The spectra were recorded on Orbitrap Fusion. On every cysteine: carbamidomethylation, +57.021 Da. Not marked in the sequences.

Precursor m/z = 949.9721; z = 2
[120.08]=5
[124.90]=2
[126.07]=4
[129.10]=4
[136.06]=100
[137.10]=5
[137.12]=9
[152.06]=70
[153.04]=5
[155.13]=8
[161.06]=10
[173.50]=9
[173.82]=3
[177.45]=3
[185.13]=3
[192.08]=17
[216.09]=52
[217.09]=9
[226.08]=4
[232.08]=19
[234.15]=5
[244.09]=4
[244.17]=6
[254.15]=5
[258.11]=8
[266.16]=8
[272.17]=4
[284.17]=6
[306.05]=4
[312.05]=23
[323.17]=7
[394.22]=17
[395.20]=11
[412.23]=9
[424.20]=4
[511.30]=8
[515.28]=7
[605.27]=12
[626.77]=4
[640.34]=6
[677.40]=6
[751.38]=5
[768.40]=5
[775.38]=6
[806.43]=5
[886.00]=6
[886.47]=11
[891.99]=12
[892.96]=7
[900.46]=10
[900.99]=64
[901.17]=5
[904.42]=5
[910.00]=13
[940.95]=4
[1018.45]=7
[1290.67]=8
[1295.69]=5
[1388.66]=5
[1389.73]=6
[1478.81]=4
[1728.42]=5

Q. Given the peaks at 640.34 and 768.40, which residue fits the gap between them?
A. Here the gap is 128.06, a match for glutamine (Q) with its residue mass of 128.06.

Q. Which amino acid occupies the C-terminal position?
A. Lysine [K].

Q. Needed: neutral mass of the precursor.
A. 1897.930 Da, from (m/z − 1.00728) × 2.

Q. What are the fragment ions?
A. 155.13 -> y1 | 284.17 -> y2 | 412.23 -> y3 | 511.30 -> y4 | 640.34 -> y5 | 768.40 -> y6 | 1478.81 -> y13 | 254.15 -> b2 | 605.27 -> b5 | 775.38 -> b7 | 904.42 -> b8 | 1018.45 -> b9 | 1388.66 -> b12 | 137.12 -> y1-H2O | 266.16 -> y2-H2O | 395.20 -> y3-NH3 | 751.38 -> y6-NH3 | 323.17 -> b3-H3PO4 | 394.22 -> b4-H3PO4 | 677.40 -> b7-H3PO4 | 806.43 -> b8-H3PO4 | 1290.67 -> b12-H3PO4 | 1389.73 -> b13-H3PO4 | 900.99 -> p-H3PO4(2+) | 940.95 -> p-H2O(2+)

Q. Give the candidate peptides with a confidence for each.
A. R(+10)SS(ph)AIGIENIQEVQEK(+8) (confidence 85%); else R(+10)S(ph)SAIGIENIQEVQEK(+8) (confidence 15%)
Same sequence; the site is what is uncertain.